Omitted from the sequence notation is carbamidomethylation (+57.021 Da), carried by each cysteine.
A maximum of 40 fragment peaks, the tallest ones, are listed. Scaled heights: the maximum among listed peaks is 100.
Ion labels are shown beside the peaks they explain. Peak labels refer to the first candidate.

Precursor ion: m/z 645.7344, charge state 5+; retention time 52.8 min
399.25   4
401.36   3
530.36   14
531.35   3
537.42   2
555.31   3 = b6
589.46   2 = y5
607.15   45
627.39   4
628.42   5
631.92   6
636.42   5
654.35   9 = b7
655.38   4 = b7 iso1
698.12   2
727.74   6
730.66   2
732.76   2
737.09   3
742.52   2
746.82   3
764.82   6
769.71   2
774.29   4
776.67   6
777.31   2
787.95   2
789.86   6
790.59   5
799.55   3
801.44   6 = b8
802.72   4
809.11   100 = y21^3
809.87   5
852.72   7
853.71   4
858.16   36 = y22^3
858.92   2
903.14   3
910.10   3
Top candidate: VAAPDTVFPFSQAESVWLPNHKDVLETAR [90%]
Modified residues: none
Elemental formula: C147H222N38O44
Calculated monoisotopic mass: 3223.6302 Da
Mass error: +1.7 ppm
Share of listed intensity explained: 48%
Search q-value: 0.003
Organism: Bacillus subtilis

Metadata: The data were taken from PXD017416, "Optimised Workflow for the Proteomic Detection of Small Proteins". This one is from Bacillus subtilis subsp. subtilis str. 168. Conditions of this sample: strain: 168 trp+; material: cells (intracellular proteins); extract: Arg-C digest; method: LTQ Orbitrap Elite, CID. Frag. method: CID. Low-resolution MS/MS; allow 0.5 m/z on fragment masses.